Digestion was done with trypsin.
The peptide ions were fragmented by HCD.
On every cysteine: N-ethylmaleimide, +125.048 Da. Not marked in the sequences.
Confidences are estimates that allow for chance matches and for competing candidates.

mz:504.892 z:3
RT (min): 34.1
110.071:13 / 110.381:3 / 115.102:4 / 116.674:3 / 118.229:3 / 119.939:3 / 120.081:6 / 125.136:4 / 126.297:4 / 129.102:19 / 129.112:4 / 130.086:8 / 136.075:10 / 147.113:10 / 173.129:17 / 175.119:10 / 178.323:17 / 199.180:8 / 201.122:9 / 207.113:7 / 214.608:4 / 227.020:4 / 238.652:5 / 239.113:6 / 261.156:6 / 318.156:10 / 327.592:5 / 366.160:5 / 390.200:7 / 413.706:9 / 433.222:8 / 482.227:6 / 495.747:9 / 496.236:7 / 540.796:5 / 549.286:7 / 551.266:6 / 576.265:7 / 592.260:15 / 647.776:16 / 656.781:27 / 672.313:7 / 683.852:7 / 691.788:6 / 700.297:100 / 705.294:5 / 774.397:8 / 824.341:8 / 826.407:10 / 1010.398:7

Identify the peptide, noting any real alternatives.
- LSECEHLADENK (firm)

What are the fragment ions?
- 110.071: immonium H
- 129.102: y1-H2O
- 130.086: y1-NH3
- 147.113: y1
- 173.129: a2
- 201.122: b2
- 261.156: y2
- 390.200: y3
- 413.706: y7 2+
- 576.265: y5
- 592.260: y9 2+
- 647.776: y10-H2O 2+
- 656.781: y10 2+
- 672.313: y6-NH3
- 691.788: y11-NH3 2+
- 700.297: y11 2+
- 826.407: y7

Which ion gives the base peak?
Peak m/z 700.297 -> y11 2+: the last 11 residues (SECEHLADENK), charge 2+.

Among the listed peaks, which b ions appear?
b2.